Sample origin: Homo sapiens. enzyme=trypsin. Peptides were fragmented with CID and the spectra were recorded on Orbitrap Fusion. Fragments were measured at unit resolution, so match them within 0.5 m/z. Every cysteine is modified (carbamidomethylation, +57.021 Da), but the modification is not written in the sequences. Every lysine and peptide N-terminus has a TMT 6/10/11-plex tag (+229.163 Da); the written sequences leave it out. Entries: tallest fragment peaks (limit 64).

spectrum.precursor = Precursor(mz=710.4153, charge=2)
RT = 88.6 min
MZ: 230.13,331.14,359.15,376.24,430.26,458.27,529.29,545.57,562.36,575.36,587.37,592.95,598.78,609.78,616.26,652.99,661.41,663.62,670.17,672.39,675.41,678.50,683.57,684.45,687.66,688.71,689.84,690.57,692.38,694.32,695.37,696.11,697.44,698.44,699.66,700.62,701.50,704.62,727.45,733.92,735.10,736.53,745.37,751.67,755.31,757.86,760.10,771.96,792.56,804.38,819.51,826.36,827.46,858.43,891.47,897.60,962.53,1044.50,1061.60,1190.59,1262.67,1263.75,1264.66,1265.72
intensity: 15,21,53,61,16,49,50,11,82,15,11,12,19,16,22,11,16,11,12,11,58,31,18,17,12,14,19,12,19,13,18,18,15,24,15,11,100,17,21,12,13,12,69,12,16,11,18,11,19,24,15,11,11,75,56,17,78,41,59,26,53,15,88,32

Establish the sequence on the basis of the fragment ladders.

The precursor is at m/z 710.4153, its charge is 2+, and its neutral mass is 1418.816 Da.

We read the y series from the C-terminus, starting from water plus a proton (19.018):
y1 376.24: +357.22 = K(+229.16)
y2 562.36: +186.12 = W
y3 675.41: +113.05 = L/I
y4 804.38: +128.97 = E
y5 891.47: +87.09 = S
y6 962.53: +71.06 = A
y7 1061.60: +99.07 = V
Step from the final y ion to the whole peptide (MH+): 358.22 = E with the terminal +229.16

b ions: N-terminus first, starting mass one proton (1.007):
b1 359.15: +358.14 = E with the terminal +229.16
b2 458.27: +99.12 = V
b3 529.29: +71.02 = A
b4 616.26: +86.97 = S
b5 745.37: +129.11 = E
b6 858.43: +113.06 = L/I
b7 1044.50: +186.07 = W
End of the b ladder to MH+ - H2O: 357.31 = K(+229.16)

The matching peptide is EVASEIWK; 1418.818 Da is its calculated mass. These steps cannot tell L from I.

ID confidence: 99%
Identified fragments:
a1: 331.14
b1: 359.15
y1: 376.24
a2: 430.26
b2: 458.27
b3: 529.29
y2: 562.36
b4: 616.26
y3: 675.41
parent-H2O^2+: 701.50
b5-H2O: 727.45
b5: 745.37
y4: 804.38
b6: 858.43
y5: 891.47
y6: 962.53
b7: 1044.50
y7: 1061.60